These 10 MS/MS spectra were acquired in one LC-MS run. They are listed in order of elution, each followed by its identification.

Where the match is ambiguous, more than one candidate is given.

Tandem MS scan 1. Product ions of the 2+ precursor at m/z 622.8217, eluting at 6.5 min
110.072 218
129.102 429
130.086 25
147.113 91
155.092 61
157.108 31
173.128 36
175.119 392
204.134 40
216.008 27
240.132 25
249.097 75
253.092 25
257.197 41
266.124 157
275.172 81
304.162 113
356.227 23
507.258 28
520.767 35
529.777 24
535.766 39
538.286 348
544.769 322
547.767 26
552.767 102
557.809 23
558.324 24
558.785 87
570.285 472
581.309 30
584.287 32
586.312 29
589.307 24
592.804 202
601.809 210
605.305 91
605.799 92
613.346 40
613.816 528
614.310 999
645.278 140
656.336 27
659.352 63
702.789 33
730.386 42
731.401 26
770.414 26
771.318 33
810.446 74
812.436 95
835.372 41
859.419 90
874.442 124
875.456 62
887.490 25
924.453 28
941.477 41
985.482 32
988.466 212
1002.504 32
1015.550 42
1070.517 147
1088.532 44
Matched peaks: 175.119 y1 | 304.162 y2 | 589.307 y4 | 1088.532 y8 | 544.769 y8++ | 656.336 b5 | 812.436 b6 | 941.477 b7 | 1070.517 b8 | 535.766 b8++ | 157.108 y1-H2O | 924.453 b7-NH3 | 613.816 p-H2O++ | 614.310 p-NH3++
Top hit: RLEQEREER 99%
Chemical formula: C49H85N19O19 | Precursor error: +1.6 ppm | Protein match: Eukaryotic translation initiation factor 3 subunit A (100116055, A0A7M7GFH7) | Precursor neutral mass: 1243.629 Da
Probable second peptide in the scan: KVQKENIQAGK [z=2] - 147.113 y1 | 204.134 y2 | 275.172 y3 | 356.227 b3 | 887.490 y8 | 1015.550 y9

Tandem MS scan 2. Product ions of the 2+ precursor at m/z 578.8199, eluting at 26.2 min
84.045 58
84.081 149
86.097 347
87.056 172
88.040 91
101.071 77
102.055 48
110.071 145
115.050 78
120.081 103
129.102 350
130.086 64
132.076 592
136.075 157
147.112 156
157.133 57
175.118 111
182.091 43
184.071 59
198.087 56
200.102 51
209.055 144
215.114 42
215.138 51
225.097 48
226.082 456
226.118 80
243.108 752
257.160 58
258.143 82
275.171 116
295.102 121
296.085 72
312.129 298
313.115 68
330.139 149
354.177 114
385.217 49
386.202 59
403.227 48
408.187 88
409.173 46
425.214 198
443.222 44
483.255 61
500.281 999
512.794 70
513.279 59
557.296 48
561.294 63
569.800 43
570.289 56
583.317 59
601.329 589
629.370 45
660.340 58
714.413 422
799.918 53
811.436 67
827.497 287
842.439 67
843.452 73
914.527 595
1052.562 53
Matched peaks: 147.112 y1 | 275.171 y2 | 403.227 y3 | 500.281 y4 | 601.329 y5 | 714.413 y6 | 827.497 y7 | 914.527 y8 | 243.108 b2 | 330.139 b3 | 443.222 b4 | 129.102 y1-H2O | 130.086 y1-NH3 | 257.160 y2-H2O | 258.143 y2-NH3 | 385.217 y3-H2O | 386.202 y3-NH3 | 483.255 y4-NH3 | 583.317 y5-H2O | 512.794 y9-H2O++ | 513.279 y9-NH3++ | 225.097 b2-H2O | 226.082 b2-NH3 | 312.129 b3-H2O | 313.115 b3-NH3 | 425.214 b4-H2O | 87.056 a1 | 215.114 a2 | 215.138 internal IT | 226.118 internal PQ | 354.177 internal PQQ | 84.045 imm(Q-NH3) | 84.081 imm(K-NH3) | 86.097 imm(L/I) | 101.071 imm(Q)
Top hit: NQSLITPQQK 99%
Chemical formula: C49H85N15O17 | Precursor error: +0.4 ppm | Precursor neutral mass: 1155.625 Da

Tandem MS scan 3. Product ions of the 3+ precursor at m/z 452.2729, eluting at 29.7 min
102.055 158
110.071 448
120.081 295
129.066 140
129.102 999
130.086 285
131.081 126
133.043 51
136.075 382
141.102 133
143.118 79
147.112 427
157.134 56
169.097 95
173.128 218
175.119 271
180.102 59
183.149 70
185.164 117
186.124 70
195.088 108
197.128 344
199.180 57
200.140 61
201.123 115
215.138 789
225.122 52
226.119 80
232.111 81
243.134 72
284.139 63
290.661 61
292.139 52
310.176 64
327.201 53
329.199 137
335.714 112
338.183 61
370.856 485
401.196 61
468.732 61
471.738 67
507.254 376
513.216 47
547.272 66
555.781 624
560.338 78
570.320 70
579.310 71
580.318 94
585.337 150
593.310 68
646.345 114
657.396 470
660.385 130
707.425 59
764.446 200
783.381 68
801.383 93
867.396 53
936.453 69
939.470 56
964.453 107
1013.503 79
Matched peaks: 147.112 y1 | 560.338 y6 | 657.396 y7 | 329.199 y7++ | 585.337 b5 | 129.102 y1-H2O | 130.086 y1-NH3
Top hit: KVDNKIPSLGGVK 90%
Chemical formula: C60H107N17O18 | Precursor error: -0.8 ppm | Protein match: N-acetylneuraminate lyase (100124084, A0A7M7QZU3) | Precursor neutral mass: 1353.797 Da

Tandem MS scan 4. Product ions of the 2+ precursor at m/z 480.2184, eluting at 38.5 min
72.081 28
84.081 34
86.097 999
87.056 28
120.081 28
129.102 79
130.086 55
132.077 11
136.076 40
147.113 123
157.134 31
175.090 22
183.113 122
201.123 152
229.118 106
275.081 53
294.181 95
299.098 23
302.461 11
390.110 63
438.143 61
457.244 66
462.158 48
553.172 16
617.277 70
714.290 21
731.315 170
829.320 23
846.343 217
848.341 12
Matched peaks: 147.113 y1 | 294.181 y2 | 457.244 y3 | 617.277 y4 | 731.315 y5 | 846.343 y6 | 229.118 b2 | 129.102 y1-H2O | 130.086 y1-NH3 | 714.290 y5-NH3 | 829.320 y6-NH3 | 201.123 a2 | 275.081 internal NC[+57.0215] | 390.110 internal DNC[+57.0215] | 438.143 internal NC[+57.0215]Y | 553.172 internal DNC[+57.0215]Y | 84.081 imm(K-NH3) | 86.097 imm(L/I) | 87.056 imm(N) | 120.081 imm(F) | 136.076 imm(Y)
Top hit: LDNC[+57.0215]YFK 99%
Chemical formula: C43H62N10O13S | Precursor error: +0.4 ppm | Precursor neutral mass: 958.422 Da

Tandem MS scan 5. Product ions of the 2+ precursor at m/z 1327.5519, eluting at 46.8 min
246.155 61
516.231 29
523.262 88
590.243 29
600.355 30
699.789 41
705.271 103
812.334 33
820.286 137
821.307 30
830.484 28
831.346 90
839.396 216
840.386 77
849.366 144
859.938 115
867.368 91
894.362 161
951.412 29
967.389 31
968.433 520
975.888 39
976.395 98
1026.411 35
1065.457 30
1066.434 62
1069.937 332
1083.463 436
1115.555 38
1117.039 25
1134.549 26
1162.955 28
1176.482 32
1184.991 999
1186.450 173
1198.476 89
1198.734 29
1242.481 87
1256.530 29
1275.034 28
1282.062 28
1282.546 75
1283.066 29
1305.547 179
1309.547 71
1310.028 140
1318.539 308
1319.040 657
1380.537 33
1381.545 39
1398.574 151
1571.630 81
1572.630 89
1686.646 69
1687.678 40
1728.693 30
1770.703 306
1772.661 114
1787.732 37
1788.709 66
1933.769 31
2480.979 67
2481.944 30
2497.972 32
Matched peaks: 246.155 y2 | 523.262 y4 | 839.396 y6 | 968.433 y7 | 1083.463 y8 | 1198.476 y9 | 1398.574 y11 | 699.789 y11++ | 1787.732 y14 | 894.362 y14++ | 975.888 y15++ | 1026.411 y16++ | 1069.937 y17++ | 1184.991 y19++ | 1242.481 y20++ | 516.231 b5 | 867.368 b8 | 1256.530 b11 | 1571.630 b14 | 1686.646 b15 | 1066.434 b18++ | 951.412 y7-NH3 | 1065.457 y8-H2O | 1380.537 y11-H2O | 1381.545 y11-NH3 | 1770.703 y14-NH3 | 1933.769 y15-NH3 | 967.389 y15-NH3++ | 1176.482 y19-NH3++ | 849.366 b8-H2O | 1309.547 b12-H2O | 1318.539 p-H2O++ | 1319.040 p-NH3++ | 590.243 internal PYEAE | 705.271 internal PYEAED | 1572.630 b14 13C
Top hit: GLDTESTYPYEAEDDEC[+57.0215]RYNAR 99%
Chemical formula: C110H160N30O45S | Precursor error: +0.7 ppm | Protein match: Cathepsin L (A0A7M7QEV7) | Precursor neutral mass: 2653.089 Da

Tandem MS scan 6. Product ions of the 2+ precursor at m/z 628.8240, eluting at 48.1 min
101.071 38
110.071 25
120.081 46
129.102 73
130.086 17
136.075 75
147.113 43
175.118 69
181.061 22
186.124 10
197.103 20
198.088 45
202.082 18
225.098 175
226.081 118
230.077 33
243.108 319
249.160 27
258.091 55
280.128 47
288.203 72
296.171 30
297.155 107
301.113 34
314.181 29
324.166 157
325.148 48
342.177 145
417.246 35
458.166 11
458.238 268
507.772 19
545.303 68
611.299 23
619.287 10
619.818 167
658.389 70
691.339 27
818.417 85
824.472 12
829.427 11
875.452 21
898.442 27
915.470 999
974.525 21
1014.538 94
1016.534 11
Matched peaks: 175.118 y1 | 288.203 y2 | 417.246 y3 | 545.303 y4 | 658.389 y5 | 818.417 y6 | 915.470 y7 | 458.238 y7++ | 1014.538 y8 | 507.772 y8++ | 243.108 b2 | 342.177 b3 | 898.442 y7-NH3 | 225.098 b2-H2O | 226.081 b2-NH3 | 324.166 b3-H2O | 325.148 b3-NH3 | 101.071 a1 | 314.181 a3 | 619.818 p-H2O++ | 258.091 internal PC[+57.0215]
Top hit: QNVPC[+57.0215]IQELR 99%
Chemical formula: C52H89N17O17S | Precursor error: -0.7 ppm | Protein match: Protein BCCIP homolog (116417824, A0A7M7G3T7) | Precursor neutral mass: 1255.633 Da

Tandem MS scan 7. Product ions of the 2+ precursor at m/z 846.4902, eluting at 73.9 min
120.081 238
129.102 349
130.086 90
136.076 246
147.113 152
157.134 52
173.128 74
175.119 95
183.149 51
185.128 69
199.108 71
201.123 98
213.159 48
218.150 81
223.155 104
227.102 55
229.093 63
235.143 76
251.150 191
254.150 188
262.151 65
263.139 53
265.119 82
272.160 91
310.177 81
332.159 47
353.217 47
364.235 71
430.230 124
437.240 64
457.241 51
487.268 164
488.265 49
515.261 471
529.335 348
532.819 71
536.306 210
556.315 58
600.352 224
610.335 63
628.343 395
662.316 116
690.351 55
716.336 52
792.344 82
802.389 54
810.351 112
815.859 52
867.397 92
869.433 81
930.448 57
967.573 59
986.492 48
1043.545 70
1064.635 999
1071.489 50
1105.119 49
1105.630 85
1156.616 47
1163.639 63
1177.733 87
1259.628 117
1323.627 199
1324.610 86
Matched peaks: 147.113 y1 | 529.335 y5 | 967.573 y9 | 1064.635 y10 | 532.819 y10++ | 1177.733 y11 | 265.119 b2 | 515.261 b4 | 628.343 b5 | 1163.639 b10 | 129.102 y1-H2O | 130.086 y1-NH3 | 610.335 b5-H2O | 487.268 a4 | 600.352 a5 | 364.235 internal LHL | 437.240 internal LPPE | 536.306 internal PPEIV | 136.076 imm(Y)
Top hit: TYLHLPPEIVPATLK 90%
Chemical formula: C81H130N18O21 | Precursor error: +0.0 ppm | Protein match: Plectin/eS10 N-terminal domain-containing protein (100117021, A0A7M7LIT0) | Precursor neutral mass: 1690.966 Da

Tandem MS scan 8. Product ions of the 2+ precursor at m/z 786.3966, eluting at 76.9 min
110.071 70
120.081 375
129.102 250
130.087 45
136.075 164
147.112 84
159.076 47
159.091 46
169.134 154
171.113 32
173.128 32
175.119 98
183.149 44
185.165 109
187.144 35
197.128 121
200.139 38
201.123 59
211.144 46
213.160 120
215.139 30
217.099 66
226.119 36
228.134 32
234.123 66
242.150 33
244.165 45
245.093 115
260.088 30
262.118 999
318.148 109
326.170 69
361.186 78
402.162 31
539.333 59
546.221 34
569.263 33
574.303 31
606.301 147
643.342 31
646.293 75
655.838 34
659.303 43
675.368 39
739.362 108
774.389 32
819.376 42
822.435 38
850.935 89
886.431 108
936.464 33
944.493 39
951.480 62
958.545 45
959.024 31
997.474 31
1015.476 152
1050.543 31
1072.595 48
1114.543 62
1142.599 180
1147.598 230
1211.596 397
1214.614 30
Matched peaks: 147.112 y1 | 569.263 y5 | 739.362 y7 | 886.431 y8 | 1015.476 y9 | 1114.543 y10 | 1211.596 y11 | 606.301 y11++ | 655.838 y12++ | 262.118 b2 | 361.186 b3 | 129.102 y1-H2O | 130.087 y1-NH3 | 675.368 y7-CH4SO | 822.435 y8-CH4SO | 951.480 y9-CH4SO | 1050.543 y10-CH4SO | 1147.598 y11-CH4SO | 574.303 y11-CH4SO++ | 245.093 b2-NH3 | 234.123 a2 | 169.134 internal VP-CO | 171.113 internal GL | 197.128 internal VP | 318.148 internal GLM[+15.9949] | 326.170 internal PVE | 643.342 internal PVEFGL | 120.081 imm(F)
Top hit: FNVPVEFGLM[+15.9949]SSTK 90%
Chemical formula: C71H110N16O22S | Precursor error: +5.4 ppm | Protein match: Apolipophorins (100120378, A0A7M7G5E8) | Precursor neutral mass: 1570.779 Da

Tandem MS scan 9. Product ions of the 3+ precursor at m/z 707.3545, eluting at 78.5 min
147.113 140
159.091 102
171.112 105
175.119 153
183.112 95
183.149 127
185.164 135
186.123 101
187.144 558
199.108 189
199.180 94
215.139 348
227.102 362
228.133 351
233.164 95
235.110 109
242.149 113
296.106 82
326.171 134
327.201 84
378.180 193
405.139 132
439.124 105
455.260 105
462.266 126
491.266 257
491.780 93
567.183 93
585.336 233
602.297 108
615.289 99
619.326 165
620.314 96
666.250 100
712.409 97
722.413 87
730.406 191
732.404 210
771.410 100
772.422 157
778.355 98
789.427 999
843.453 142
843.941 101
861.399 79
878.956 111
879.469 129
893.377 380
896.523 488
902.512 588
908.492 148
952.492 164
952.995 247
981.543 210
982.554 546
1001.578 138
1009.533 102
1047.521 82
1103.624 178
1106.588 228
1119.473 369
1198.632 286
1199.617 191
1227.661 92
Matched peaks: 147.113 y1 | 378.180 y3 | 491.266 y4 | 619.326 y5 | 732.404 y6 | 789.427 y7 | 902.512 y8 | 1001.578 y9 | 1227.661 y11 | 228.133 b2 | 327.201 b3 | 455.260 b4 | 615.289 b5 | 778.355 b6 | 893.377 b7 | 1119.473 b9 | 602.297 y5-NH3 | 326.171 internal PEV | 439.124 internal C[+57.0215]YD | 567.183 internal QC[+57.0215]YD
Top hit: VQVQC[+57.0215]YDPEVIGLQLC[+57.0215]AK 99%
Chemical formula: C92H150N24O29S2 | Precursor error: -1.2 ppm | Precursor neutral mass: 2119.042 Da

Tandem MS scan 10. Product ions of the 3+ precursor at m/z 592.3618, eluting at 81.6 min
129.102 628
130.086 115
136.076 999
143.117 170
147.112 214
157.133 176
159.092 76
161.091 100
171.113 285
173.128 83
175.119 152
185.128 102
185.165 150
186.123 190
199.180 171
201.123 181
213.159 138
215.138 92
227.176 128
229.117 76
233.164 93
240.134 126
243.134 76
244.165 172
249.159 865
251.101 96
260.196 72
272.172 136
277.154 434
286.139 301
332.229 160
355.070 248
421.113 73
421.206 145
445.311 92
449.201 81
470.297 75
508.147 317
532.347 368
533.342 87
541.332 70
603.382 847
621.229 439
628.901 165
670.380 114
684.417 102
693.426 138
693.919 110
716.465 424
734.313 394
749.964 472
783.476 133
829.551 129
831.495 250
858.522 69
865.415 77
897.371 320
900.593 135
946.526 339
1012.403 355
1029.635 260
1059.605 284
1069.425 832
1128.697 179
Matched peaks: 147.112 y1 | 332.229 y3 | 445.311 y4 | 532.347 y5 | 603.382 y6 | 716.465 y7 | 829.551 y8 | 900.593 y9 | 1029.635 y10 | 1128.697 y11 | 628.901 y12++ | 693.426 y13++ | 749.964 y14++ | 831.495 y15++ | 277.154 b2 | 946.526 b8 | 1059.605 b9 | 129.102 y1-H2O | 130.086 y1-NH3 | 684.417 y13-H2O++ | 249.159 a2 | 143.117 internal IG-CO | 157.133 internal AL-CO | 171.113 internal IG | 173.128 internal SI-CO | 185.128 internal AL | 186.123 internal GK | 199.180 internal LI-CO | 201.123 internal SI | 215.138 internal IE-CO | 227.176 internal LI | 229.117 internal VE | 243.134 internal IE | 470.297 internal IEKV | 136.076 imm(Y)
Top hit: LYIEKVEALIASIGKK 99%
Chemical formula: C83H143N19O23 | Precursor error: +1.8 ppm | Protein match: ACB domain-containing protein (103315286, A0A7M7H649) | Precursor neutral mass: 1774.064 Da

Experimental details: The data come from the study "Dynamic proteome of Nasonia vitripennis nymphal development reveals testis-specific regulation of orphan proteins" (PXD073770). Source species: Nasonia vitripennis. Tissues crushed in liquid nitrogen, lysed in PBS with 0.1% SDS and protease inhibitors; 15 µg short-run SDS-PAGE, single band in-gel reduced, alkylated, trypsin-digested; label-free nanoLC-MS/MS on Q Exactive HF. The peptides come from proteins digested with trypsin. The instrument was Q Exactive HF.